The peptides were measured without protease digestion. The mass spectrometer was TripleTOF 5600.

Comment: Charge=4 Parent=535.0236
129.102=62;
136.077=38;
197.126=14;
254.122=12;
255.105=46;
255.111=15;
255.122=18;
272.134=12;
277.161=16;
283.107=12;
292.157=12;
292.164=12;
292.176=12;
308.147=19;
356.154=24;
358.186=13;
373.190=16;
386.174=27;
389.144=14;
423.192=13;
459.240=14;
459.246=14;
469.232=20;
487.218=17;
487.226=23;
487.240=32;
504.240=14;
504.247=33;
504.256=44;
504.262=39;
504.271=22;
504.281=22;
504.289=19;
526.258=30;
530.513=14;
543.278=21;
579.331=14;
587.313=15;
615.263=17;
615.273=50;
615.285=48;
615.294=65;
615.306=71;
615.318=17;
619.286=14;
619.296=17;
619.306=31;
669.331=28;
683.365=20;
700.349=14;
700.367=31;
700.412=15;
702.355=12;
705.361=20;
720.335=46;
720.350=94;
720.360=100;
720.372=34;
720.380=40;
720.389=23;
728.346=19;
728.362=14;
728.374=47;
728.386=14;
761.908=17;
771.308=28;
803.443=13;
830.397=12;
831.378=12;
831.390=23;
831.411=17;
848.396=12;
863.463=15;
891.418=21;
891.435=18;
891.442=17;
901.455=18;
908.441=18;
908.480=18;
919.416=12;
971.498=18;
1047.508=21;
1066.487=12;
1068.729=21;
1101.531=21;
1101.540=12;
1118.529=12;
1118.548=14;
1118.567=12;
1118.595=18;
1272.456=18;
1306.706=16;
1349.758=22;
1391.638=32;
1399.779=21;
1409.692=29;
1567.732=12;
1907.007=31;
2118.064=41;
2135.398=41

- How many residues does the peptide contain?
  Residues: 18.

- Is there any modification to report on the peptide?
  No, nothing to report.

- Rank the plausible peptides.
  DRNTQIYKAQAQTDRESL
Reliability: confident

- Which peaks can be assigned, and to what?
  136.077 = imm. Y | 254.122 = b2-18 | 255.111 = b2-17 | 272.134 = b2 | 308.147 = b5^2+ | 358.186 = a3 | 373.190 = internal TDR | 386.174 = b3 | 487.226 = b4 | 487.240 = y4-17 | 504.281 = y4 | 530.513 = p-18^4+ | 615.285 = b5 | 615.306 = y11-17^2+ | 619.306 = y5 | 669.331 = b17^3+ | 700.349 = b12-18^2+ | 700.367 = a6 | 702.355 = y6-18 | 705.361 = y12^2+ | 720.350 = y6 | 728.374 = b6 | 761.908 = y13^2+ | 830.397 = y7-18 | 831.390 = y7-17 | 848.396 = y7 | 891.435 = b7 | 901.455 = y8-18 | 1047.508 = y9 | 1101.531 = y10-17 | 1118.548 = y10 | 1409.692 = y12

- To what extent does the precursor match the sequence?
  Calc. m/z 535.0213, error +4.4 ppm.

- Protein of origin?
  HLA class I histocompatibility antigen, B alpha chain (HLA-B, P01889), residues 85 to 102.

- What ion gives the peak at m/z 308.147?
  The peak at m/z 308.147 is assigned to b5^2+, which represents the first 5 residues (DRNTQ), charge 2+.

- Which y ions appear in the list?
  y4, y5, y6, y7, y9, y10, y12 and y13.